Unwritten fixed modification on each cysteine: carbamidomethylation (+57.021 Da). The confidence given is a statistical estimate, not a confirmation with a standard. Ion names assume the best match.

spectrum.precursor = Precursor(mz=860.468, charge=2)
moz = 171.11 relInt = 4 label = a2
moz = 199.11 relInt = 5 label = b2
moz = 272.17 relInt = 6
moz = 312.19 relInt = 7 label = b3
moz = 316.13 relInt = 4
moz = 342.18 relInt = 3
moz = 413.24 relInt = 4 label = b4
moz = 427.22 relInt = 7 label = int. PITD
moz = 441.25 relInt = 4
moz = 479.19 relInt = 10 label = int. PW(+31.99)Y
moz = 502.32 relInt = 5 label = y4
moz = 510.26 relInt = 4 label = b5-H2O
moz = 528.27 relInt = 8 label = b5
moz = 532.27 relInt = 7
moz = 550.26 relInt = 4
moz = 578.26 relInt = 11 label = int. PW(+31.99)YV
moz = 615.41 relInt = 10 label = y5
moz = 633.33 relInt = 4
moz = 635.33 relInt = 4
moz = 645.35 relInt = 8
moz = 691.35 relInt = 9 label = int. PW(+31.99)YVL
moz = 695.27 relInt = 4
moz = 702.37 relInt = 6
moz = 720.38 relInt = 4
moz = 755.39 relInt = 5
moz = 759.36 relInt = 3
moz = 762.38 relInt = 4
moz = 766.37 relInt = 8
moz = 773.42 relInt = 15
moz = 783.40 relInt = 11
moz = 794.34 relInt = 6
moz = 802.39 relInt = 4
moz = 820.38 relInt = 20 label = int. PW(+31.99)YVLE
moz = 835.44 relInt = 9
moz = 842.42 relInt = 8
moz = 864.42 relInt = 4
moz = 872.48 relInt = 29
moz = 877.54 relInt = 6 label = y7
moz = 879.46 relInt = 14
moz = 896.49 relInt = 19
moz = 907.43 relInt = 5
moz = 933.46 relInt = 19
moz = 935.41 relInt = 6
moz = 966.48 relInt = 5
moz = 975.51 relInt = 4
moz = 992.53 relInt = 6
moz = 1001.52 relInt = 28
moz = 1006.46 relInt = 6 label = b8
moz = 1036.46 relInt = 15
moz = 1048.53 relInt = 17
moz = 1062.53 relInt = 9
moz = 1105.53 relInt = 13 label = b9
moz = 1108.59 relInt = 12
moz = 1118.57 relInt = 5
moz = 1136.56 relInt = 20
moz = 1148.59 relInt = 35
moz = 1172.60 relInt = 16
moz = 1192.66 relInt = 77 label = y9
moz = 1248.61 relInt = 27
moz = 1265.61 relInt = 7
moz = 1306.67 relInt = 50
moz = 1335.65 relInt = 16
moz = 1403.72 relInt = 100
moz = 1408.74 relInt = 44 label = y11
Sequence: TPITDPW(+31.99)YVLEILK (90%)
PTMs: dioxidation on W7
Molecular formula: C82H126N16O24
Calculated monoisotopic mass: 1718.9131 Da
Intensity explained: 29%
Protein match: Dihydropteroate synthase (BN1205_074700, B6KBG5)
Protein positions: 166-179
Taxon: Toxoplasma gondii
Residues the ladder does not order: T1-P2, P6-W7, E11-K14

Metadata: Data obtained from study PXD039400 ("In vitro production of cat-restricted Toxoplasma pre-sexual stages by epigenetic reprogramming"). The study's record names Homo sapiens and Toxoplasma gondii RH. The sample: strain: RH AP2XII-1 mAID / AP2XI-2 mAID; material: infected human foreskin fibroblast cells; genotype: AP2XII-1 and AP2XI-2 conditional double knockdown (auxin-inducible degron); treatment: indole-3-acetic acid (AP2 depletion); time: 48 h; medium: DMEM with 10% fetal bovine serum. Protein digestion was performed with trypsin. The instrument was Q Exactive HF.